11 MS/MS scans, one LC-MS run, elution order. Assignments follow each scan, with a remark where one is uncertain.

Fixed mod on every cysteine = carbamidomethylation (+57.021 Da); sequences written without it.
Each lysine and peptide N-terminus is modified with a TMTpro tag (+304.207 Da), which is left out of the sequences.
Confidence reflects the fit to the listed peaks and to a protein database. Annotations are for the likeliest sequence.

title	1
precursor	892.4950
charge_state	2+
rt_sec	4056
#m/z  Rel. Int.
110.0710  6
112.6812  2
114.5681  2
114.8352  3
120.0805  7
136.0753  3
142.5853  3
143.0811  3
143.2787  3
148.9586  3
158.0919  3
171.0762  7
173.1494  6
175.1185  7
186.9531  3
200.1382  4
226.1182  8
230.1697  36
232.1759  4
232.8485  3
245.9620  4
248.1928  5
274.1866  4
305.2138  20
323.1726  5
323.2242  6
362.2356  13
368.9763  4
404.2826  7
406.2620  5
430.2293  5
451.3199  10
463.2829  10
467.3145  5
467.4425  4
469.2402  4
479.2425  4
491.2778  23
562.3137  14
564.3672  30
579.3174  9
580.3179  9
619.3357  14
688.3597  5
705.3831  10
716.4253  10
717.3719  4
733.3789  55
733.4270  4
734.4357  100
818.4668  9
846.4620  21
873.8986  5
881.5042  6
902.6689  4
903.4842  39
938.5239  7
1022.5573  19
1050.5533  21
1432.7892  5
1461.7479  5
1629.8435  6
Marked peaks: 451.3199 y1; 564.3672 y2; 734.4357 y4; 881.5042 y5; 938.5239 y6; 362.2356 b1; 491.2778 b2; 562.3137 b3; 619.3357 b4; 733.3789 b5; 846.4620 b6; 903.4842 b7; 1050.5533 b8; 716.4253 y4-H2O; 463.2829 a2; 705.3831 a5; 818.4668 a6; 1022.5573 a8; 143.0811 int(P[Oxidation]G-CO); 171.0762 int(P[Oxidation]G); 120.0805 imm(F); 305.2138 tag ion
Plausible peptides:
1) GEAGNIGFP[Oxidation]GP[Oxidation]K 0.75

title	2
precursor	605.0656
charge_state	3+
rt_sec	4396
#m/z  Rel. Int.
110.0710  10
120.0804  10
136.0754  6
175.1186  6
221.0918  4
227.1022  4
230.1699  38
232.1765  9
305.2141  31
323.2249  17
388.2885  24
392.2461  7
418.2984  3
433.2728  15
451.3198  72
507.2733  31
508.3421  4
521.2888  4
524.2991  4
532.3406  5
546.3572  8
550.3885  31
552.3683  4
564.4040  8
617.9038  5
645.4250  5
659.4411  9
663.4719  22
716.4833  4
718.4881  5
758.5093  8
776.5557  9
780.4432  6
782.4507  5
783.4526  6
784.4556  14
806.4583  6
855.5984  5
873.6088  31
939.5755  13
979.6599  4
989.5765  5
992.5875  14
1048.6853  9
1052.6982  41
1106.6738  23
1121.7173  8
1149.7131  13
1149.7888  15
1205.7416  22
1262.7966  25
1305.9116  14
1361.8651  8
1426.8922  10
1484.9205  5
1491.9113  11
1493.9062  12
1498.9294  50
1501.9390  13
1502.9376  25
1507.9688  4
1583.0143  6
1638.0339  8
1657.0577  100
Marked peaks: 451.3198 y1; 550.3885 y2; 663.4719 y3; 776.5557 y4; 873.6088 y5; 1305.9116 y6; 392.2461 b1; 507.2733 b2; 939.5755 b3; 1149.7131 b5; 1262.7966 b6; 1361.8651 b7; 1121.7173 a5; 305.2141 tag ion
Plausible peptides:
1) SDKPLLVK via the M+1 peak 0.99

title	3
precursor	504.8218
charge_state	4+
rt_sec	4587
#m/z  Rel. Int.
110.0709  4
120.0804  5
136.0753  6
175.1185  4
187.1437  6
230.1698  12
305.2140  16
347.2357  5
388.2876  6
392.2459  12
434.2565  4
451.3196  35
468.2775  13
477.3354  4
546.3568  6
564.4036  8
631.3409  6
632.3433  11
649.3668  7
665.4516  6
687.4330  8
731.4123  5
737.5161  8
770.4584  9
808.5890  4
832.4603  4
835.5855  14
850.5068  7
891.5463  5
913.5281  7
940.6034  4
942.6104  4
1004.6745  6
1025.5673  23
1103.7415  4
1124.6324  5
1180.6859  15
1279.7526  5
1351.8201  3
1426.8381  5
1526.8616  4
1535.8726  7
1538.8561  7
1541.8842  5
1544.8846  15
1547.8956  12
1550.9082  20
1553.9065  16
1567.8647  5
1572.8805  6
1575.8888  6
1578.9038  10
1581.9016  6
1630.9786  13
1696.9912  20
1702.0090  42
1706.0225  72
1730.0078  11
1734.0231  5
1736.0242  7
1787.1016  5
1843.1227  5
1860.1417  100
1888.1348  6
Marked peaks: 451.3196 y1; 564.4036 y2; 665.4516 y3; 913.5281 y5; 1180.6859 y8; 1279.7526 y9; 737.5161 b1; 1004.6745 b4; 1103.7415 b5; 1351.8201 b7; 808.5890 a2; 305.2140 tag ion
Plausible peptides:
1) KVPAVPETLK with a sodium ion in place of a proton (+21.982 Da) (unlocalised) 0.40

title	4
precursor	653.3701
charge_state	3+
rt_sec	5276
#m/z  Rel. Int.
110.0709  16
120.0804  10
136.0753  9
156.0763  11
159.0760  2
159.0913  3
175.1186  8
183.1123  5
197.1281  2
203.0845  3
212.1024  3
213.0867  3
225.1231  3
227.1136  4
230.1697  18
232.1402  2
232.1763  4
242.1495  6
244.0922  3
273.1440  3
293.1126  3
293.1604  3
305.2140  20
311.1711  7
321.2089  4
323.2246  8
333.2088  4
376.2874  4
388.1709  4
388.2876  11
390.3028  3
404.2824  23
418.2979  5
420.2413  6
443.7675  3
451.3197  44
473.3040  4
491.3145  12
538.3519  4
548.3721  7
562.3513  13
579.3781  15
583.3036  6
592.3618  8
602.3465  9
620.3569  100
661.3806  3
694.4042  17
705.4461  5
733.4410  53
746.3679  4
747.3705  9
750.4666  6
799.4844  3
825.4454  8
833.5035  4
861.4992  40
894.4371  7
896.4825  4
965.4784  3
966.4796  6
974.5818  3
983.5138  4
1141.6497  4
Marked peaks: 451.3197 y1; 579.3781 y2; 694.4042 y3; 825.4454 y4; 896.4825 y5; 983.5138 y6; 404.2824 b1; 491.3145 b2; 620.3569 b3; 733.4410 b4; 861.4992 b5; 974.5818 b6; 562.3513 y2-NH3; 966.4796 y6-NH3; 473.3040 b2-H2O; 602.3465 b3-H2O; 376.2874 a1; 592.3618 a3; 705.4461 a4; 833.5035 a5; 159.0760 int(SA); 203.0845 int(AM); 242.1495 int(LQ); 244.0922 int(DQ); 305.2140 tag ion
Plausible peptides:
1) VSELQLSAMDQK via the M+1 peak 0.99

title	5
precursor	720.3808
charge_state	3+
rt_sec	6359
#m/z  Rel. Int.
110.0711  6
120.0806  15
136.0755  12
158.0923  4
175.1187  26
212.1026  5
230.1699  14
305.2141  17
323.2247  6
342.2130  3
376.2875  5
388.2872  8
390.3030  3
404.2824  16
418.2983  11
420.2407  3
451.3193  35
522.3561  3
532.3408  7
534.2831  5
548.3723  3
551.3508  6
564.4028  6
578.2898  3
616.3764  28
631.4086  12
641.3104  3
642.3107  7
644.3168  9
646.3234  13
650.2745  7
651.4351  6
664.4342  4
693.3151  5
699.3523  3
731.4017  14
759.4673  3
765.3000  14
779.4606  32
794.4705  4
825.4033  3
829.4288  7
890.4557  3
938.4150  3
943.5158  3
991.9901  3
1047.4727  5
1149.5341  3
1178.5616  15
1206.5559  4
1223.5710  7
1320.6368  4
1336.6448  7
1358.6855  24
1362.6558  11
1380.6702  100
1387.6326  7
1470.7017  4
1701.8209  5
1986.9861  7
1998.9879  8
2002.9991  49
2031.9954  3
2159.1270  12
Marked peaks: 175.1187 y1; 616.3764 y6; 731.4017 y7; 642.3107 y12++; 1380.6702 y13; 404.2824 b1; 551.3508 b2; 664.4342 b3; 779.4606 b4; 1701.8209 b13; 158.0923 y1-NH3; 342.2130 y3-NH3; 938.4150 y9-NH3; 1362.6558 y13-H2O; 376.2875 a1; 2159.1270 p; 212.1026 int(PN); 650.2745 int(PNTLSD[Cation:Na]); 120.0806 imm(F); 305.2141 tag ion
Plausible peptides:
1) VFLDPNTLSDDGTVALR + a sodium ion in place of a proton (+21.982 Da) (site open) 0.90

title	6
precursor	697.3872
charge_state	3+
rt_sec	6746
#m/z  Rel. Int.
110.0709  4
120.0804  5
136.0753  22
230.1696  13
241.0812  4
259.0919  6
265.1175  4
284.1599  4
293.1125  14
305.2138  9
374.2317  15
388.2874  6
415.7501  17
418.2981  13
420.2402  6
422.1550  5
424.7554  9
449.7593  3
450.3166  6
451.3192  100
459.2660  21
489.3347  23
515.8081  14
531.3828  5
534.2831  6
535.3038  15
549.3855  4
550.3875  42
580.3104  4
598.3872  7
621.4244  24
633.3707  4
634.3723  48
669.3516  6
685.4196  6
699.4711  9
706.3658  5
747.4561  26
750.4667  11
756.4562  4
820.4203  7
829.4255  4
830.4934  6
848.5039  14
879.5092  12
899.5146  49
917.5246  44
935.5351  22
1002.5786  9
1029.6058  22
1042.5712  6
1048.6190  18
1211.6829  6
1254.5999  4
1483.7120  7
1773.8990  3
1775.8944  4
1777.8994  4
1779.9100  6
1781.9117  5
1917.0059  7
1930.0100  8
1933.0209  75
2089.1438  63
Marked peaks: -
Plausible peptides: no peptide assigned

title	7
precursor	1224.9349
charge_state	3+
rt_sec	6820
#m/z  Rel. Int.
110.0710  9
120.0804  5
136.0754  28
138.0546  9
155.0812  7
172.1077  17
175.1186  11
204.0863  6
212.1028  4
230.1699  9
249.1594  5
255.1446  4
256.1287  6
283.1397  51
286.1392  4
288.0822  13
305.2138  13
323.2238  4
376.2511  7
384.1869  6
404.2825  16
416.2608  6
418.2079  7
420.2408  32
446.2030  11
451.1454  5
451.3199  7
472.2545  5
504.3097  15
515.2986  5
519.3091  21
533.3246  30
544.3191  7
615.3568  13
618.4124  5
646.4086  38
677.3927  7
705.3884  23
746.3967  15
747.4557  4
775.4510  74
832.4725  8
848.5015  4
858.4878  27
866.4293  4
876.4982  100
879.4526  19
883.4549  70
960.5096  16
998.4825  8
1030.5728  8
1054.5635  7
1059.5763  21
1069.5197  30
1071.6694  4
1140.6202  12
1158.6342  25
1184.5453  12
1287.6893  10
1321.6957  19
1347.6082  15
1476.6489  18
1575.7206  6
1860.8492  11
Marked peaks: 175.1186 y1; 416.2608 y3; 544.3191 y4; 615.3568 y5; 746.3967 y6; 883.4549 y7; 998.4825 y8; 1069.5197 y9; 1184.5453 y10; 1347.6082 y11; 1476.6489 y12; 1575.7206 y13; 1860.8492 y16; 420.2408 b1; 533.3246 b2; 646.4086 b3; 775.4510 b4; 876.4982 b5; 1030.5728 b7; 1158.6342 b8; 1321.6957 b9; 866.4293 y7-NH3; 858.4878 b5-H2O; 1140.6202 b8-H2O; 618.4124 a3; 747.4557 a4; 848.5015 a5; 155.0812 int(PG); 256.1287 int(TPG); 283.1397 int(PGQ); 286.1392 int(GDL); 288.0822 int(N[Deamidated]GD); 384.1869 int(TPGQ); 446.2030 int(PGQY); 451.1454 int(YN[Deamidated]GD); 110.0710 imm(H); 136.0754 imm(Y); 305.2138 tag ion
Plausible peptides:
1) DLLETPGQYLVYN[Deamidated]GDLVEYDADHMAQLQR via the M+1 peak 0.90

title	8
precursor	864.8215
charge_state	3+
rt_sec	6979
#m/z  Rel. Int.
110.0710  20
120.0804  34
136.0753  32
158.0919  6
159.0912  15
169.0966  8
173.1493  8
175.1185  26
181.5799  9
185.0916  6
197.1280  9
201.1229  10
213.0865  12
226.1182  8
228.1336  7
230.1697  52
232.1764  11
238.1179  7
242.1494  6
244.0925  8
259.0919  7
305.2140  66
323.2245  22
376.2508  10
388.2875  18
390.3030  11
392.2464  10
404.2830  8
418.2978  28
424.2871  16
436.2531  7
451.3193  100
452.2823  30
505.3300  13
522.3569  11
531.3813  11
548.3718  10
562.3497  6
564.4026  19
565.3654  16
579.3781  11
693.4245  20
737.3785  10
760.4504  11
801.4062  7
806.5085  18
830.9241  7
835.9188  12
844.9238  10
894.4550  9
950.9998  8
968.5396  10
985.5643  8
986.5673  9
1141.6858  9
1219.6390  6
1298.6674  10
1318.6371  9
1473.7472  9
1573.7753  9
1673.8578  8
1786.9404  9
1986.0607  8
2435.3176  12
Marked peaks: 451.3193 y1; 579.3781 y2; 1673.8578 y12; 1786.9404 y13; 452.2823 b1; 565.3654 b2; 693.4245 b3; 806.5085 b4; 1473.7472 b10; 562.3497 y2-NH3; 424.2871 a1; 120.0804 imm(F); 305.2140 tag ion
Plausible peptides:
1) FIQLLSDQSDQSVLIQK and a sodium ion in place of a proton (+21.982 Da), position not fixed by the fragments 0.90

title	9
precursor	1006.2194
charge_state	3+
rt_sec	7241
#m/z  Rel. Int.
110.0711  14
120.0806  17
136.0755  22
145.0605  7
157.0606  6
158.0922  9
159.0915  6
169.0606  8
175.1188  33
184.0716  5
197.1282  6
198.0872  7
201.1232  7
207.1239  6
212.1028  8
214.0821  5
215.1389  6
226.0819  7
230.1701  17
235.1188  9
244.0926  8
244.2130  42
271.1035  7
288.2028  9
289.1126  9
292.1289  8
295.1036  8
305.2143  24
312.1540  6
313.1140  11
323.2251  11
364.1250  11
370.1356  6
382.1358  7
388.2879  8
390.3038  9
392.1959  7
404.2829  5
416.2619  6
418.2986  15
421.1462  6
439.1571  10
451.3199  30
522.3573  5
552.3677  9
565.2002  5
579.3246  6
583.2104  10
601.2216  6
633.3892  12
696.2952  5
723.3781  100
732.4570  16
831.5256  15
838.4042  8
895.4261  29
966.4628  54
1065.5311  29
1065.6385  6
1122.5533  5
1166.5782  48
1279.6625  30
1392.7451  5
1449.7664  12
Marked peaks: 451.3199 y1; 522.3573 y2; 633.3892 b3; 732.4570 b4; 831.5256 b5; 1065.6385 b7; 110.0711 imm(H); 159.0915 imm(W); 305.2143 tag ion
Plausible peptides:
1) TVQVVPHITDAIQEWVMN[Deamidated]QAK 0.30
2) TVQVVPHITDAIQEWVMNQ[Deamidated]AK 0.15
3) TVQVVPHITDAIQ[Deamidated]EWVMNQAK 0.15

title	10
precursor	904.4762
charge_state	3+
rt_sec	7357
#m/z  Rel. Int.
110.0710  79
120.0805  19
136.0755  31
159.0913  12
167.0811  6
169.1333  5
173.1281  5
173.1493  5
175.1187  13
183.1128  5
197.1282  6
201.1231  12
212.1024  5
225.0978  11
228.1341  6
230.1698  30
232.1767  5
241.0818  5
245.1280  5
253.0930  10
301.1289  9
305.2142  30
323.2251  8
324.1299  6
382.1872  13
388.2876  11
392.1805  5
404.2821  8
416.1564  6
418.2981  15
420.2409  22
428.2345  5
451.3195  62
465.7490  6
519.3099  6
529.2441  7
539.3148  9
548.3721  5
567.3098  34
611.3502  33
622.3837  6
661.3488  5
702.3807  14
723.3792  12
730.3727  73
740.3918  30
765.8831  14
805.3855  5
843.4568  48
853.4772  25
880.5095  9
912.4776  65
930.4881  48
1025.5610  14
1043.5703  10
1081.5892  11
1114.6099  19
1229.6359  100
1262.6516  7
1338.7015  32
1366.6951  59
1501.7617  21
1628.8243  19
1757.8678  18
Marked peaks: 451.3195 y1; 611.3502 y2; 740.3918 y3; 853.4772 y4; 1081.5892 y6; 420.2409 b1; 567.3098 b2; 730.3727 b3; 843.4568 b4; 930.4881 b5; 1043.5703 b6; 1114.6099 b7; 1229.6359 b8; 1366.6951 b9; 1628.8243 b11; 1757.8678 b12; 912.4776 b5-H2O; 1025.5610 b6-H2O; 539.3148 a2; 702.3807 a3; 1338.7015 a9; 173.1281 int(LS-CO); 183.1128 int(LS-H2O); 201.1231 int(LS); 225.0978 int(DH-CO); 253.0930 int(DH); 301.1289 int(HY); 324.1299 int(ADH); 392.1805 int(YVE); 416.1564 int(DHY); 529.2441 int(HYVE); 110.0710 imm(H); 120.0805 imm(F); 136.0755 imm(Y); 305.2142 tag ion
Plausible peptides:
1) DFYLSIADHYVEVLECK via the M+2 peak 0.99

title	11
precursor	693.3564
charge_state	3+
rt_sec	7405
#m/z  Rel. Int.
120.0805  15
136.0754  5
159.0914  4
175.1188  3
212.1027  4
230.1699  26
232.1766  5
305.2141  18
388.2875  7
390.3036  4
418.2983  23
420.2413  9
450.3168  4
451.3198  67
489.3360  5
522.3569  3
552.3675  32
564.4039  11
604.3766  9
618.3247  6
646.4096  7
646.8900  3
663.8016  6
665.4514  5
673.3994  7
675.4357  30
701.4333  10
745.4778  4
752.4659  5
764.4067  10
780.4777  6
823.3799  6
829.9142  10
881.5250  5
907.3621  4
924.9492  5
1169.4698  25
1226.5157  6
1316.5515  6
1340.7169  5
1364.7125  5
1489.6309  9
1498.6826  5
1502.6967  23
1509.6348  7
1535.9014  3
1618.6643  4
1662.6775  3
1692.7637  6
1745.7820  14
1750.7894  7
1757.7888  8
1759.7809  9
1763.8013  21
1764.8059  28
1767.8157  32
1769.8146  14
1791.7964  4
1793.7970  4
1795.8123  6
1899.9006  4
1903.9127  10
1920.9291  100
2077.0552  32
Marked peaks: 451.3198 y1; 564.4039 y2; 752.4659 y4; 1364.7125 y9; 829.9142 y11++; 420.2413 b1; 120.0805 imm(F); 136.0754 imm(Y); 305.2141 tag ion
Plausible peptides:
1) DMYSFLQDMGLK and a sodium ion in place of a proton (+21.982 Da), position not fixed by the fragments 0.90

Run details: The sample analysed here came from Mus musculus. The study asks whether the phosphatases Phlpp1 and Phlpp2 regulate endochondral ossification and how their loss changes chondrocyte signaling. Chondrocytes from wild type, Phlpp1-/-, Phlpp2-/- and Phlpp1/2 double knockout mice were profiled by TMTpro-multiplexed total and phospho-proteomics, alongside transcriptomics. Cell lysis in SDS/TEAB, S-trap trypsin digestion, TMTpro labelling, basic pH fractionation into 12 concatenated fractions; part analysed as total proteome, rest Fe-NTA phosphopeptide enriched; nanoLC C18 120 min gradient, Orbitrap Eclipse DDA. Recorded for this sample: material: chondrocytes; extract: total protein (unenriched); fraction: 05. Cleavage enzyme: trypsin.